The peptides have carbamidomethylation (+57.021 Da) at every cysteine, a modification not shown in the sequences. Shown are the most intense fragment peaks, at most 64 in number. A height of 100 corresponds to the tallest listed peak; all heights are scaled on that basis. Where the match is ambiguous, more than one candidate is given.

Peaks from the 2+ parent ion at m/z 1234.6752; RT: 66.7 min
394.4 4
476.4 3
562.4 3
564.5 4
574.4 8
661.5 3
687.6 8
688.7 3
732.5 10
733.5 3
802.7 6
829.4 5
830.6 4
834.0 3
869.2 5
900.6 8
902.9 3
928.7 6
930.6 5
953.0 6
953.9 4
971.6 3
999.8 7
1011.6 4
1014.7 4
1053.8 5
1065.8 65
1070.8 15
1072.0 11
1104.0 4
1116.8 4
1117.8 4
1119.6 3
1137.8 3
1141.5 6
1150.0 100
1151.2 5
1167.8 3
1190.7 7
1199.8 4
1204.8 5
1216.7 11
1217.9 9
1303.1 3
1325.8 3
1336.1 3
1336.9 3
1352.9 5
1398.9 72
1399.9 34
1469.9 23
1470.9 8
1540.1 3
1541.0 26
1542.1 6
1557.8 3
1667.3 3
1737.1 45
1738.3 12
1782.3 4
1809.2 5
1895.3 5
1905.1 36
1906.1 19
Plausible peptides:
#1 VAPAPQPAPVAAPGQSVQDISLQAR: 99%
Theoretical neutral mass: 2467.3183 Da; Cleavages seen: 14 of 24; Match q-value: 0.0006; Protein: oxoglutarate dehydrogenase (succinyl-transferring) (sucA, Q1CZK3); Taxon: Myxococcus xanthus; Order taken from the database: V1-A2, P3-A4, P5-Q6, P9-V10, G14-Q15, S16-V17, S21-R25
Matched peaks: 1150.0 -> y23^2 | 1398.9 -> y13 | 1065.8 -> y21^2 | 1737.1 -> y17 | 1905.1 -> y19 | 1399.9 -> y13 iso1 | 1541.0 -> y15 | 1469.9 -> y14 | 1906.1 -> y19 iso1 | 1070.8 -> b12 | 1738.3 -> y17 iso1 | 1072.0 -> b12 iso1 | 732.5 -> b8 | 687.6 -> y6 | 1470.9 -> y14 iso1 | 574.4 -> y5 | 900.6 -> a10 | 999.8 -> b11 | 802.7 -> y7 | 1542.1 -> y15 iso1 | 928.7 -> b10 | 930.6 -> y8 | 1895.3 -> b20 | 1352.9 -> b15 | 869.2 -> y17^2 | 1053.8 -> b12-NH3 | 1116.8 -> y10 | 1117.8 -> y10 iso1 | 564.5 -> b6 | 688.7 -> y6 iso1 | 1167.8 -> b13 | 661.5 -> b7 | 733.5 -> b8 iso1

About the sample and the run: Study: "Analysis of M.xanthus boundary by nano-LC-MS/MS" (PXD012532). The biological source of the sample is Myxococcus xanthus DK 1622. Proteomics of Myxococcus xanthus colony boundaries formed between wild-type DK1622 and the incompatible immunity mutant ΔMXAN_0049 on agar plates. Cells from the boundary zone are compared with cells from non-boundary interaction zones (DK1622 against DK1622 and ΔMXAN_0049 against ΔMXAN_0049), with three biological replicates each. The digestion used trypsin. Tandem mass spectra were obtained on LTQ Orbitrap Velos by means of CID fragmentation. Expect fragment mass errors of up to 0.5 m/z.